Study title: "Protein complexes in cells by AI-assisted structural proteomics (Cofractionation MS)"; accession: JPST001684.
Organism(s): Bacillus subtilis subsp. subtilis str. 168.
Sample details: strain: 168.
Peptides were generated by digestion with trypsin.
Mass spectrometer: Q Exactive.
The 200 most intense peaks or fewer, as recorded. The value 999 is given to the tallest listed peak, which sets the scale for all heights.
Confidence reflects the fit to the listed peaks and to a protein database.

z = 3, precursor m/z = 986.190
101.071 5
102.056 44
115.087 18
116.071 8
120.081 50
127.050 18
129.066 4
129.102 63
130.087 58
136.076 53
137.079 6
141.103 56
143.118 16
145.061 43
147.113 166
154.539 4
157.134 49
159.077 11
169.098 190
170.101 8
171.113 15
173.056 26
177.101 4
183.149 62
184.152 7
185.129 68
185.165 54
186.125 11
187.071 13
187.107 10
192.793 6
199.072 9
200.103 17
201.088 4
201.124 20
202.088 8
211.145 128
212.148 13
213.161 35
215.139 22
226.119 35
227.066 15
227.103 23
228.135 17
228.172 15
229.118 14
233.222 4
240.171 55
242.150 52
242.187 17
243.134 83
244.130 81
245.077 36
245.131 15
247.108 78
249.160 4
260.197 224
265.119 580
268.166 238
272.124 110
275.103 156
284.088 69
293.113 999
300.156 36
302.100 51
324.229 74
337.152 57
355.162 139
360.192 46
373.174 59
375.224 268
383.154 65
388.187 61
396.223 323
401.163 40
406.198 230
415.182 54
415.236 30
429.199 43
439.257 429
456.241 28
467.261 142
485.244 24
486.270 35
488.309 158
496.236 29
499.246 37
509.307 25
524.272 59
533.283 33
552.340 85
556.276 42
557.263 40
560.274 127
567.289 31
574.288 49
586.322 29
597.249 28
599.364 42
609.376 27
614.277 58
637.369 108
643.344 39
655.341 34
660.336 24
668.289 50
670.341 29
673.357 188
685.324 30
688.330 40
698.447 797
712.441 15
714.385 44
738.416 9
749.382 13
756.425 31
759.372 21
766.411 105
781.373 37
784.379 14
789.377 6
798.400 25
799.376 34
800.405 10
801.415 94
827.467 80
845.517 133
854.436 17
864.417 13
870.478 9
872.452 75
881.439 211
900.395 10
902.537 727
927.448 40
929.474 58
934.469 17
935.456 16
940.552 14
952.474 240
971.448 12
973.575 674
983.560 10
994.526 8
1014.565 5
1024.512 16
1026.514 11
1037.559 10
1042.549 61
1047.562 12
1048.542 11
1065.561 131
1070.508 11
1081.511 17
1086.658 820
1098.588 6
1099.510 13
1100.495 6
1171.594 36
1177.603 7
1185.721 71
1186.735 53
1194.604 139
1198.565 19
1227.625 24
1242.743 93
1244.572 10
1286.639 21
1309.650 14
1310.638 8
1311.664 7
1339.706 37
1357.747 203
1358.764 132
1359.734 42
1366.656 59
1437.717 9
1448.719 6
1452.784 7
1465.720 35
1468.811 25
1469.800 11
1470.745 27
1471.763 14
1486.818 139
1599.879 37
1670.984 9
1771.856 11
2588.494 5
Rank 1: EYIPAVQAGLEDALEN[+0.9840]GVLAGFPLIDIK [95%]
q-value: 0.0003 | Protein match: Elongation factor G (fusA, P80868) | Taxon: Bacillus subtilis | Measured neutral mass: 2955.548 Da
Marked peaks: Q immonium at 101.071 | a1 at 102.056 | F immonium at 120.081 | int(AG) at 129.066 | y1-H2O at 129.102 | y1-NH3 at 130.087 | Y immonium at 136.076 | Y immonium isotope at 137.079 | int(PA-CO) at 141.103 | int(AV-CO) at 143.118 | int(N[+0.9840]G-CO) at 145.061 | y1 at 147.113 | int(AL-CO) at 157.134 | int(DA-CO) at 159.077 | int(PA) at 169.098 | int(PA) isotope at 170.101 | int(AV) at 171.113 | int(N[+0.9840]G) at 173.056 | int(IP-CO) at 183.149 | int(IP-CO) isotope at 184.152 | int(AL) at 185.129 | int(VL-CO) at 185.165 | int(DA) at 187.071 | int(QA) at 200.103 | int(ID-CO) at 201.124 | int(IP) at 211.145 | int(IP) isotope at 212.148 | int(VL) at 213.161 | int(LE-CO) at 215.139 | int(ED-H2O) at 227.066 | int(VQ) at 228.135 | int(ID) at 229.118 | int(AGL) at 242.150 | y2-H2O at 242.187 | int(LE) at 243.134 | int(ED) at 245.077 | int(FP) at 245.131 | y2 at 260.197 | a2 at 265.119 | int(PAV) at 268.166 | int(N[+0.9840]GV) at 272.124 | b2-H2O at 275.103 | int(EN[+0.9840]G-H2O) at 284.088 | b2 at 293.113 | int(GLE) at 300.156 | int(EN[+0.9840]G) at 302.100 | int(PLI) at 324.229 | y3 at 375.224 | b3-H2O at 388.187 | int(PAVQ) at 396.223 | b3 at 406.198 | int(GLED) at 415.182 | int(GFPL) at 415.236 | int(LEDA) at 429.199 | int(PLID) at 439.257 | int(PAVQA) at 467.261 | b4-H2O at 485.244 | y4 at 488.309 | int(PLIDI) at 552.340 | b5-H2O at 556.276 | b5 at 574.288 | b6-H2O at 655.341 | b6 at 673.357 | y6 at 698.447 | b7 at 801.415 | y16-NH3++ at 827.467 | y7 at 845.517 | b8-H2O at 854.436 | b8 at 872.452 | y8 at 902.537 | b9 at 929.474 | y9 at 973.575 | a10 at 1014.565 | b10 at 1042.549 | y10 at 1086.658 | b11 at 1171.594 | y11 at 1185.721 | y11 isotope at 1186.735 | y12 at 1242.743 | b12 at 1286.639 | y14-H2O at 1468.811 | b14 at 1470.745 | y14 at 1486.818 | b17 at 1771.856